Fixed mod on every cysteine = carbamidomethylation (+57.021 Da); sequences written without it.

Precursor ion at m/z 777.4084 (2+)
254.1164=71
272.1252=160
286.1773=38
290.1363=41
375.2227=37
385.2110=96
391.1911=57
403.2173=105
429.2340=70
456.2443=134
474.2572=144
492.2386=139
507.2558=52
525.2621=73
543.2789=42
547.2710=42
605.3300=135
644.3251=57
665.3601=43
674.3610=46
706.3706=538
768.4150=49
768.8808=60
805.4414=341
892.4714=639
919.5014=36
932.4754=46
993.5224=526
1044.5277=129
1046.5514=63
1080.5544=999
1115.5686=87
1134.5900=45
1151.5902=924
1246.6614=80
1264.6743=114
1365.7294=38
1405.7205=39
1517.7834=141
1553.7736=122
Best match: STTLASTSVTLTSER
ID confidence: 99%
Close rivals: none close
PTMs: none
Molecular formula: C63H112N18O27
Monoisotopic mass: 1552.7944 Da
Matched intensity: 83%
Cleavages seen: 11 of 14
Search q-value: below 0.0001
Source protein: Complement C3-like (LOC116064053, A0A8D0AA77)
Protein positions: 68-82
Order not fixed by the main ion series: S1-T2, S13-R15
Fragment ions:
m/z 272.1252: b3-H2O+
m/z 286.1773: TLA internal
m/z 290.1363: b3+
m/z 375.2227: a4+
m/z 385.2110: b4-H2O+
m/z 391.1911: y3+
m/z 403.2173: b4+
m/z 456.2443: b5-H2O+
m/z 474.2572: b5+
m/z 492.2386: y4+
m/z 543.2789: b6-H2O+
m/z 605.3300: y5+
m/z 644.3251: b7-H2O+
m/z 674.3610: y13-H2O++
m/z 706.3706: y6+
m/z 768.8808: prec-NH3++
m/z 805.4414: y7+
m/z 892.4714: y8+
m/z 993.5224: y9+
m/z 1080.5544: y10+
m/z 1151.5902: y11+
m/z 1246.6614: y12-H2O+
m/z 1264.6743: y12+
m/z 1365.7294: y13+

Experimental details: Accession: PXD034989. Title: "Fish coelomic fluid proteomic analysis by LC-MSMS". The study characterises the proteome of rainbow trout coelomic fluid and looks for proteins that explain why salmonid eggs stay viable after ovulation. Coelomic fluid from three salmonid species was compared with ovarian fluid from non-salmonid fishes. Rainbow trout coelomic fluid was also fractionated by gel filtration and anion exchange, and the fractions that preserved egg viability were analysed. Proteolysis was carried out with trypsin. Run on timsTOF Pro.